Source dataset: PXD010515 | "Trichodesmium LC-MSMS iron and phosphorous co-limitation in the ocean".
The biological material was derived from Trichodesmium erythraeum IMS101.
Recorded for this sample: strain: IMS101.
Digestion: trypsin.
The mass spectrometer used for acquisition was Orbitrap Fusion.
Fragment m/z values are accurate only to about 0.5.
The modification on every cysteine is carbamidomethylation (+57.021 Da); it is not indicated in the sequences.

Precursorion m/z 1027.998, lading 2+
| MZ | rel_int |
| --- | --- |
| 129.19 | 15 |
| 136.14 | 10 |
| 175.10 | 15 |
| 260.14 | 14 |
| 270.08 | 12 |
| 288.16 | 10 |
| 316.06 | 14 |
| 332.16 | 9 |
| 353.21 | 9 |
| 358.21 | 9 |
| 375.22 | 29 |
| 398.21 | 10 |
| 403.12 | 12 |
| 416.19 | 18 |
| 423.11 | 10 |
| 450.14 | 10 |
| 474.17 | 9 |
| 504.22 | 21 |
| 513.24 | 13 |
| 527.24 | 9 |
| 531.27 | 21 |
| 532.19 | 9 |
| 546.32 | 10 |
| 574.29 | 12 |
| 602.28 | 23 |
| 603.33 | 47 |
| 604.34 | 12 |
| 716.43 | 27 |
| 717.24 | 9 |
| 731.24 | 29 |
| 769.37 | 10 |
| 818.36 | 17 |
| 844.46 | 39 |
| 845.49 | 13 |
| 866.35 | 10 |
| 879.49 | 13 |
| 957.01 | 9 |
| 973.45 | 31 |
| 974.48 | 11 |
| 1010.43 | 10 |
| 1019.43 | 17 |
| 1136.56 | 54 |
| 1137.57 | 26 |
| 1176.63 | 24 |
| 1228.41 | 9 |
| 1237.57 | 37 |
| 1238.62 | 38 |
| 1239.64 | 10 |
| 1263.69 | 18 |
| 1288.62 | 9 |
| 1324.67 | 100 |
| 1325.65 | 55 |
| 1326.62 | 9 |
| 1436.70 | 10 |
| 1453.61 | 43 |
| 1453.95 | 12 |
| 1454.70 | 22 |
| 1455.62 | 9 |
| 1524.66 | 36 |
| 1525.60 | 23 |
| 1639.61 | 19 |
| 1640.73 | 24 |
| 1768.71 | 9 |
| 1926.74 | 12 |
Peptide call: KSAEDAESTYEQIVESIR [near certain]
Mods: none | Calculated mass: 2053.9804 Da | Matched intensity: 70% | Cleavages seen: 16 of 17 | Organism: Trichodesmium erythraeum
Peak labels:
y11	1324.67
y11 isotope	1325.65
y9	1136.56
y5	603.33
y12	1453.61
y7	844.46
y10	1237.57
y13	1524.66
y8	973.45
y3	375.22
b7	731.24
y6	716.43
y9 isotope	1137.57
b6	602.28
y13 isotope	1525.60
y4	504.22
b5	531.27
y14	1639.61
b4	416.19
b8	818.36
y1	175.10
y7 isotope	845.49
b5-H2O	513.24
a6	574.29
y5 isotope	604.34
y17	1926.74
b3-NH3	270.08
y8 isotope	974.48
y12-NH3	1436.70
Imm-Y	136.14
y2	288.16
b4-H2O	398.21
b5 isotope	532.19
y6 isotope	717.24
y3-NH3	358.21
y15	1768.71